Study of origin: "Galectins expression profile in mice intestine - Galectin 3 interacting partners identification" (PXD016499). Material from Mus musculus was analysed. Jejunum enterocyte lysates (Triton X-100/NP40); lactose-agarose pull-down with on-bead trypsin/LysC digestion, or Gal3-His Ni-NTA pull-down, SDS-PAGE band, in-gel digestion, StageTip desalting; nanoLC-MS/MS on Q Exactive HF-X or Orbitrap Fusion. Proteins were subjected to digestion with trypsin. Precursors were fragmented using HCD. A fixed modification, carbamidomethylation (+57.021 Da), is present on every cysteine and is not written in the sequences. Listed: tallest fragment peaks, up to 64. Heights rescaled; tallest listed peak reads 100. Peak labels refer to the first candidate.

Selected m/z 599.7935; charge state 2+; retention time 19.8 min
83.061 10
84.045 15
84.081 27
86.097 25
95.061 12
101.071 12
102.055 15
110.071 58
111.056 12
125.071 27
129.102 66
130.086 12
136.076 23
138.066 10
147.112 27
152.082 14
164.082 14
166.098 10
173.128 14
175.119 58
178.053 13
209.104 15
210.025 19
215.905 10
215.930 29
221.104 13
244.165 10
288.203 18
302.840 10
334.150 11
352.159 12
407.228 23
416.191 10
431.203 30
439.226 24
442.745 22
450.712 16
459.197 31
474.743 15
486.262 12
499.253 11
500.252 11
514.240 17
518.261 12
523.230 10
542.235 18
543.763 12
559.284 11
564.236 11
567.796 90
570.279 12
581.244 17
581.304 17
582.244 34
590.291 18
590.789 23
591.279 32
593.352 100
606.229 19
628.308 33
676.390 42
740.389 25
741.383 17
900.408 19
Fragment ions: [(593.352, "y5"), (567.796, "precursor-CH4SO(2+)"), (175.119, "y1"), (110.071, "imm(H)"), (676.390, "y6-CH4SO"), (591.279, "precursor-NH3(2+)"), (459.197, "b4"), (431.203, "a4"), (740.389, "y6"), (86.097, "imm(L/I)"), (439.226, "y7(2+)"), (407.228, "y7-CH4SO(2+)"), (590.789, "precursor-H2O(2+)"), (136.076, "imm(Y)"), (442.745, "y8-CH4SO(2+)"), (606.229, "b5"), (288.203, "y2"), (542.235, "b5-CH4SO"), (474.743, "y8(2+)"), (486.262, "y9-CH4SO(2+)"), (518.261, "y9(2+)")]
Candidate sequences:
- YSAHM(+15.99)PAHLR (0.99)
Modifications: oxidation on M5 | Molecular formula: C52H79N17O14S | Theoretical neutral mass: 1197.5713 Da | Error: +0.9 ppm | Intensity explained: 49% | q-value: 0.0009 | From protein: Marginal zone B- and B1-cell-specific protein (Mzb1, Q9D8I1) | Taxon: Mus musculus | Precursor neutral mass: 1197.572 Da